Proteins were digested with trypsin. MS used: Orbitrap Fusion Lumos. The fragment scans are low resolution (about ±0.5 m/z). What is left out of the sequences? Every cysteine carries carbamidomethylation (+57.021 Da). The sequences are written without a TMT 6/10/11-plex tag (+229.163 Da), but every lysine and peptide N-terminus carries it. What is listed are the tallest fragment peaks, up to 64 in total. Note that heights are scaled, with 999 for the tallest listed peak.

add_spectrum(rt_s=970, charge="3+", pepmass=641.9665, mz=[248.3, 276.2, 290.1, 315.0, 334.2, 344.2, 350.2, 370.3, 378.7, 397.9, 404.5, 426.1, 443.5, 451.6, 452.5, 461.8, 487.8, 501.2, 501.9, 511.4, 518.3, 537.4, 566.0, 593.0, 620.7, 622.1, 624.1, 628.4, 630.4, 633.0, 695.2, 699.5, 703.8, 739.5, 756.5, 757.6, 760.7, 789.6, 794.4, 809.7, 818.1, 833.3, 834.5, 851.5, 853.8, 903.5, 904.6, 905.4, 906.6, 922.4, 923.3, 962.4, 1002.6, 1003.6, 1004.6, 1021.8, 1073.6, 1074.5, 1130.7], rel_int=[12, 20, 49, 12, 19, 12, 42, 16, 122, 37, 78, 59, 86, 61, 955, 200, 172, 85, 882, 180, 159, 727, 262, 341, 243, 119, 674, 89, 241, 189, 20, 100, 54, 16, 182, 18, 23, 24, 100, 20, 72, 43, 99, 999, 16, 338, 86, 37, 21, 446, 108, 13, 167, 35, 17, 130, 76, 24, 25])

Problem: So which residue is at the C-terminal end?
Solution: R (arginine).

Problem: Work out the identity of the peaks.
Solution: [(290.1, "y2"), (518.3, "y4"), (794.4, "y6"), (397.9, "y6++"), (851.5, "y7"), (426.1, "y7++"), (922.4, "y8"), (461.8, "y8++"), (511.4, "y9++"), (344.2, "b1"), (628.4, "b4"), (699.5, "b5"), (350.2, "b5++"), (756.5, "b6"), (378.7, "b6++"), (903.5, "b7"), (452.5, "b7++"), (1002.6, "b8"), (501.9, "b8++"), (1073.6, "b9"), (537.4, "b9++"), (1130.7, "b10"), (566.0, "b10++"), (703.8, "b12++"), (818.1, "b14++"), (501.2, "y4-NH3"), (833.3, "y7-H2O"), (757.6, "b6 isotope"), (904.6, "b7 isotope"), (923.3, "y8 isotope"), (1003.6, "b8 isotope"), (1074.5, "b9 isotope")]

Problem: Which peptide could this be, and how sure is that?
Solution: NIGNAGM[Oxidation]VAGM[Oxidation]ENNDR
Certainty: near certain, 99%

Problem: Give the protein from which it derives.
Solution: Inositol 1,4,5-triphosphate receptor associated 2 (IRAG2, Q12912), residues 382 to 397.

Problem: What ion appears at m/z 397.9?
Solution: That peak, m/z 397.9, is y6++: the last 6 residues (MENNDR), charge 2+.

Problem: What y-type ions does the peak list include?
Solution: y2, y4, y6, y7, y8 and y9.